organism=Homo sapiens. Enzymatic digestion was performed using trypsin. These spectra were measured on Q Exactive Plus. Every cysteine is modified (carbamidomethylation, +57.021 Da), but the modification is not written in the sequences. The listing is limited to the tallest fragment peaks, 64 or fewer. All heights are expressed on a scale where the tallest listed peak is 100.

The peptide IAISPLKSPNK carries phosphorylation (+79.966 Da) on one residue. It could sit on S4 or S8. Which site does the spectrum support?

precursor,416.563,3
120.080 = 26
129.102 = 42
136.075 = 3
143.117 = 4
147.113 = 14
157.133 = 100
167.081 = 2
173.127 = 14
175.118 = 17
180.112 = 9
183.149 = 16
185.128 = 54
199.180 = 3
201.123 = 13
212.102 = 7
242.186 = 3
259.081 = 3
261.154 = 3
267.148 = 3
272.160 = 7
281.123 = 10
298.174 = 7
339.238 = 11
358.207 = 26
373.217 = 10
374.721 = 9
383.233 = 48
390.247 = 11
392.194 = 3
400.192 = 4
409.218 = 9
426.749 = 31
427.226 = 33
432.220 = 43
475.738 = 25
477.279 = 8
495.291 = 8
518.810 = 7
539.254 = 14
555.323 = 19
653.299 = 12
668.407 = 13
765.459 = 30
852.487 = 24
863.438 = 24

y7++ at 432.220, y5 at 653.299 and y7 at 863.438 can be matched with the modification on S8, but not with it on S4. S8 is the modified position, so the peptide reads IAISPLKS[Phospho]PNK.

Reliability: 99%
Peak annotations:
129.102,y1-H2O
147.113,y1
157.133,a2
173.127,internal-IS-CO
185.128,b2
201.123,internal-IS
212.102,internal-PN
242.186,internal-LK
261.154,y2
272.160,internal-AIS
298.174,internal-ISP
339.238,internal-PLK
358.207,y3
383.233,y7-H3PO4++
426.749,y8-H3PO4++
427.226,y4-H3PO4
432.220,y7++
475.738,y8++
518.810,y10-H3PO4++
555.323,y5-H3PO4
653.299,y5
668.407,y6-H3PO4
765.459,y7-H3PO4
852.487,y8-H3PO4
863.438,y7